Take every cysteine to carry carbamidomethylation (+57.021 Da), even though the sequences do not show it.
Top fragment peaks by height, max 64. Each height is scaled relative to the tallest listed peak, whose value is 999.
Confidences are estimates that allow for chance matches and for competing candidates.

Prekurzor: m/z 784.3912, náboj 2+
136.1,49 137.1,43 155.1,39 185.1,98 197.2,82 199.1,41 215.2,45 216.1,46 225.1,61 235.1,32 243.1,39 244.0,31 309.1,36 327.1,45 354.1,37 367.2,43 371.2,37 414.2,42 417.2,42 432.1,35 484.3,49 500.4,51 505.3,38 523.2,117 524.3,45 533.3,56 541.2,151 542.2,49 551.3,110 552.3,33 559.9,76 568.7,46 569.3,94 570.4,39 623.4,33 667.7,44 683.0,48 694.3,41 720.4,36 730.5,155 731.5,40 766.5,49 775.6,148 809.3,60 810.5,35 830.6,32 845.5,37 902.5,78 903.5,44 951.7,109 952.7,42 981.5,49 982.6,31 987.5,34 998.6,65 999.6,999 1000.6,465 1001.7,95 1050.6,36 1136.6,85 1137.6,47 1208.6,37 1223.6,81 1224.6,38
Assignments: 185.1 is y1; 371.2 is y3; 484.3 is y4; 730.5 is y6; 845.5 is y7; 902.5 is y8; 999.6 is y9; 500.4 is y9++; 1136.6 is y10; 1223.6 is y11; 432.1 is b4; 569.3 is b5; 981.5 is y9-H2O; 199.1 is b2-H2O; 327.1 is b3-H2O; 414.2 is b4-H2O; 551.3 is b5-H2O; 541.2 is a5; 775.6 is precursor-H2O++; 570.4 is b5 13C; 731.5 is y6 13C; 903.5 is y8 13C; 1000.6 is y9 13C; 1137.6 is y10 13C; 1224.6 is y11 13C
Likeliest peptide: ESQSHPGDFVLSVR(+10), 0.99
Mods: a heavy SILAC label on R14
Chemical formula: C61[13C]6H104N16[15N]4O23
Mass error: +0.8 ppm
Bond coverage: 9 of 13
Protein: Tyrosine-protein phosphatase non-receptor type 11 (PTPN11, Q06124)
Protein's organism: Homo sapiens
Stretches of unproven order: E1-Q3, F9-V10, S12-V13

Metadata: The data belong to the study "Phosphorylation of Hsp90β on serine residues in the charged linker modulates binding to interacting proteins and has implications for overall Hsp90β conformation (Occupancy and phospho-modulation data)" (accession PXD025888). The sample material stems from Homo sapiens. Acquired on Orbitrap Fusion. Fragment masses are of low resolution, good to about 0.5 m/z.